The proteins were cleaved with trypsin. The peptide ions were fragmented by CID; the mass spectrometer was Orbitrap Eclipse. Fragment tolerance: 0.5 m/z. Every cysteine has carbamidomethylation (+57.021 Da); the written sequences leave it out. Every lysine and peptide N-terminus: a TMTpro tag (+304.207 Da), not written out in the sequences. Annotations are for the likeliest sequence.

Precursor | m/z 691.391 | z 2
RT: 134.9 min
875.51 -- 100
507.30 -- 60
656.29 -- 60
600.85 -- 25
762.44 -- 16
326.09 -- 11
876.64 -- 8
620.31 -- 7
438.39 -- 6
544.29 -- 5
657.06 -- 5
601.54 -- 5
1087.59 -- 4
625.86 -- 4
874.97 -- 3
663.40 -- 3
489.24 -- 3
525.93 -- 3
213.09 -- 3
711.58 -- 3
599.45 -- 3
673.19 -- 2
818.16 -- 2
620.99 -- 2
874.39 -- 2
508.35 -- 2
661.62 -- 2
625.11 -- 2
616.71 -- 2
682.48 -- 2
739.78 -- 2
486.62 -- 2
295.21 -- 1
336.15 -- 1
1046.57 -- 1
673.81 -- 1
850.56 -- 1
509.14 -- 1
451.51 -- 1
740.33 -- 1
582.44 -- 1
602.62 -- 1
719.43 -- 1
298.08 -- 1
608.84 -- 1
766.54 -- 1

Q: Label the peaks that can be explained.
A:
507.30  y4
620.31  y5
663.40  b3
762.44  b4
875.51  b5
1087.59  b7
489.24  y4-H2O
508.35  y4 iso1
876.64  b5 iso1

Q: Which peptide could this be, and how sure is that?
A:
1. NIMVIPDLY (confidence 0.99)

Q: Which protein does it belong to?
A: Glutamate dehydrogenase 1, mitochondrial (Glud1, P26443), residues 421 to 429.

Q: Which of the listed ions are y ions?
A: y4 and y5.

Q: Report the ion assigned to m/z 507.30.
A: At m/z 507.30 the ion is y4, which denotes the last 4 residues (PDLY), charge 1+.

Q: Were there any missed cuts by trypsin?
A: No, none.